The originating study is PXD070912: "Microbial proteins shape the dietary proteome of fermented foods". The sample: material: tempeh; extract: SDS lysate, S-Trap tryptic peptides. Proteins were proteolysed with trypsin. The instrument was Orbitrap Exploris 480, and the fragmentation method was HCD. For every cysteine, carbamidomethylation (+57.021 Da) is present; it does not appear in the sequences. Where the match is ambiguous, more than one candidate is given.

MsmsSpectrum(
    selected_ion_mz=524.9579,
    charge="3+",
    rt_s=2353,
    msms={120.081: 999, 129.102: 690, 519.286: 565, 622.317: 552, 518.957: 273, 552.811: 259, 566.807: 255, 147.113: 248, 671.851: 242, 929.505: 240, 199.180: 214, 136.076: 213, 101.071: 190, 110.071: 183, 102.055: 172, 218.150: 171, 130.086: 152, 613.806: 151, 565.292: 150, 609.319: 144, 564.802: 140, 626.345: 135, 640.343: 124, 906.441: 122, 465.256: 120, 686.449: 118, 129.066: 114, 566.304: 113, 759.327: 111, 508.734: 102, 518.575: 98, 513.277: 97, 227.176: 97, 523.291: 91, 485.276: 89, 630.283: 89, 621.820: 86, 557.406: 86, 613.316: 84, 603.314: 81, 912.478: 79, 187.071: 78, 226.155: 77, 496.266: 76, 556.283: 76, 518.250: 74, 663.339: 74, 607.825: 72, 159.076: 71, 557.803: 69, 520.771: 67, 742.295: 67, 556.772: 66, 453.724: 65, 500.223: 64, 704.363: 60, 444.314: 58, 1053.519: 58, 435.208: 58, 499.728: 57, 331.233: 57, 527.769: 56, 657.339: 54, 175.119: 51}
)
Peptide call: QSREEEKEILIAK
Chance of being right: 0.99
Not ruled out: -
Modified residues: none
Elemental formula: C67H117N19O24
Mass error: -0.0 ppm
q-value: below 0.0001
Stretches of unproven order: Q1-E5
Matched peaks: 147.11 (y1+); 218.15 (y2+); 331.23 (y3+); 444.31 (y4+); 557.41 (y5+); 686.45 (y6+); 630.28 (b5+); 759.33 (b6+); 508.73 (b8++); 621.82 (b10++); 129.10 (y1-H2O+); 130.09 (y1-NH3+); 742.30 (b6-NH3+); 435.21 (b7-H2O++); 499.73 (b8-H2O++); 500.22 (b8-NH3++); 101.07 (a1+); 518.96 (parent-H2O+++); 519.29 (parent-NH3+++); 102.06 (E immonium)